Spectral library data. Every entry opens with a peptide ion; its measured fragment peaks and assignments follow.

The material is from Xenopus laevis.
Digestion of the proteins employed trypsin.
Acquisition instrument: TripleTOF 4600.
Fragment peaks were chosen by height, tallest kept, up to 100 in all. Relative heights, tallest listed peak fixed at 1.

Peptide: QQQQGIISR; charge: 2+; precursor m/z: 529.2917
- 204.130|0.019
- 211.115|0.025
- 222.083|0.018
- 223.075|0.021
- 239.111|0.036 (b_2-18)
- 240.099|0.147 (b_2-17)
- 245.120|0.032
- 257.125|0.092 (b_2)
- 262.151|0.146 (y_2)
- 351.128|0.033
- 358.199|0.036
- 367.202|0.018
- 368.157|0.097 (b_3-17)
- 375.237|0.218 (y_3)
- 382.207|0.036
- 385.190|0.053
- 392.229|0.077 (y_7-18^2+)
- 401.235|0.028 (y_7^2+)
- 462.164|0.018
- 479.192|0.018
- 488.320|0.065 (y_4)
- 495.242|0.021
- 496.217|0.021 (b_4-17)
- 511.283|0.022
- 536.207|0.036
- 545.345|0.416 (y_5)
- 553.237|0.115 (b_5-17)
- 604.272|0.025
- 638.338|0.028
- 650.303|0.014
- 655.366|0.014
- 656.383|0.114 (y_6-17)
- 665.339|0.036 (b_6-18)
- 666.326|0.019 (b_6-17)
- 673.402|0.233 (y_6)
- 767.410|0.024
- 767.417|0.039
- 779.405|0.021 (b_7-17)
- 783.463|0.014
- 784.437|0.071 (y_7-17)
- 785.454|0.014
- 801.460|0.296 (y_7)
- 911.509|0.036 (y_8-18)
- 912.496|0.021 (y_8-17)
- 929.518|0.021 (y_8)
- 1022.539|0.096
- 1039.569|1.000
- 1057.582|0.190 (precursor)
Assignment confidence: 99%